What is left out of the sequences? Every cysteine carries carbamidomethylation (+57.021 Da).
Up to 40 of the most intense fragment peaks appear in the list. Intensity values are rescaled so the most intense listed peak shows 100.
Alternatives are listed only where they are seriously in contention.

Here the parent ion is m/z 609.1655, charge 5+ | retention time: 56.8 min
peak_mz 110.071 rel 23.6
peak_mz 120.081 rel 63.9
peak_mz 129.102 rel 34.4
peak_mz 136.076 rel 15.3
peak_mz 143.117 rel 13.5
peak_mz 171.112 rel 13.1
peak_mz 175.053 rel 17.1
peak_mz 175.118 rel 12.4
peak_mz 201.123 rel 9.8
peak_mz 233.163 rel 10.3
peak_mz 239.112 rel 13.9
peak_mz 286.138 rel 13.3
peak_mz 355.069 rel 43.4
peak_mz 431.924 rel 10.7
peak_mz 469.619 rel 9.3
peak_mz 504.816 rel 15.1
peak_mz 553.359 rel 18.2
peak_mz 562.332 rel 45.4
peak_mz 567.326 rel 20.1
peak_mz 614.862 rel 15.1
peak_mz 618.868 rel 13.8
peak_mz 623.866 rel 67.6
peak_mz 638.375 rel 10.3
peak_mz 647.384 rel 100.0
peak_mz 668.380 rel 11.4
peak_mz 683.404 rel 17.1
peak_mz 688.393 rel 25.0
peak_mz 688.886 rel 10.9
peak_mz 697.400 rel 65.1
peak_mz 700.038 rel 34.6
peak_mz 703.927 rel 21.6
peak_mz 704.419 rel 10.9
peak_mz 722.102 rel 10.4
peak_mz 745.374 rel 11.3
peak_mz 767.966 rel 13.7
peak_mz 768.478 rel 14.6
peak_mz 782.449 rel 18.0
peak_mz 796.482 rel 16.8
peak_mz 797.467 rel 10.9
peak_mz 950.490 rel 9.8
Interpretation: [+43.0058]-AKHTLIGDIRGIGLFIGIDLVKDHLKR (prob. 90%)
PTMs: carbamylation on the N-terminus; Chemical formula: C138H233N41O36; Calculated mass: 3040.7662 Da; Precursor mass error: +8.2 ppm; From protein: Ethanolamine-phosphate phospho-lyase (ETNPPL, Q8TBG4); Position in protein: 352-378; Residues the ladder does not order: A1-G13, L14-F15, L20-V21, H24-K26
What each peak is:
175.118 y1+
553.359 y4+
668.380 y5+
796.482 y6+
504.816 y8++
562.332 y9++
618.868 y10++
647.384 y11++
431.924 y11+++
703.927 y12++
469.619 y12+++
688.393 b13++
638.375 y11-H2O++
143.117 internal IG-CO
171.112 internal IG
239.112 internal HT
286.138 internal IGD
110.071 H immonium
120.081 F immonium

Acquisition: Sample: Homo sapiens. Enzyme: trypsin. Fragmentation method: HCD.